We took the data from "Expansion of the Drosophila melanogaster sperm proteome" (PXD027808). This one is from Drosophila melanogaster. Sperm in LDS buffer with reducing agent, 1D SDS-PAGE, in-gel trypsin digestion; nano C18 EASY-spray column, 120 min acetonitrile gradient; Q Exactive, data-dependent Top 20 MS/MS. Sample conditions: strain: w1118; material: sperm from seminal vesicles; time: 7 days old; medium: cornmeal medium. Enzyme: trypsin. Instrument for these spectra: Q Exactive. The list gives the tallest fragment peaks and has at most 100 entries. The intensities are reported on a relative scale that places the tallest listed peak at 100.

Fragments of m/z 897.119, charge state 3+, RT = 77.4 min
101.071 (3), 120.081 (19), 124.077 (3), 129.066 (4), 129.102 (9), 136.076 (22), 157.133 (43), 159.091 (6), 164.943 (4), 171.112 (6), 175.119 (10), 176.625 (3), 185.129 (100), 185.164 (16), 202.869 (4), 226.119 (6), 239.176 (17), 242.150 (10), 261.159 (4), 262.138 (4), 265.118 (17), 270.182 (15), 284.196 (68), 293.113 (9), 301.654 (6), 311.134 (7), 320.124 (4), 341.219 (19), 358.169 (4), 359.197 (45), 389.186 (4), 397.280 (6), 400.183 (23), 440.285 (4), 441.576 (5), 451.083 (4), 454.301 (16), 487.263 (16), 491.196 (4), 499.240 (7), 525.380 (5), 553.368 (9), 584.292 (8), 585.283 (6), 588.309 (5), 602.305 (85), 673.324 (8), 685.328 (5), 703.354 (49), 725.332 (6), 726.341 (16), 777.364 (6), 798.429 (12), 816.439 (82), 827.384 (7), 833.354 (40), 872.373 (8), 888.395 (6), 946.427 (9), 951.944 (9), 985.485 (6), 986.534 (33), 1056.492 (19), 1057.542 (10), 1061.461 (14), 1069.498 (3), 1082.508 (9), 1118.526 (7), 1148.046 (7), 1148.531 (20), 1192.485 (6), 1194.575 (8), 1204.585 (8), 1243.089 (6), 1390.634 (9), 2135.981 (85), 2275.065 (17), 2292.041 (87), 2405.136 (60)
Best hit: ALVIGVYADEEDKNDAGILTPAGW(ox)R - 0.25; or ALVIGVYADEEDKNDAGILTP(ox)AGWR - 0.15
Neutral mass: 2688.335 Da
Fragment assignments under the best match: b2 185.129; y5 602.305; y7 816.439; b3 284.196; y6 703.354; a2 157.133; y9 986.534; Y immonium 136.076; y21-H2O 2275.065; b5 454.301; internal VIG 270.182; y7-H2O 798.429; internal AGI 242.150; y1 175.119; b6 553.368; y17++ 951.944; y22-H2O++ 1194.575; y20++ 1118.526; b4 397.280; W immonium 159.091; internal IG 171.112; y5-NH3 585.283; internal PAG 226.119; b19-NH3++ 985.485; y5++ 301.654; internal DKN 358.169; internal AG 129.066; internal AG-CO 101.071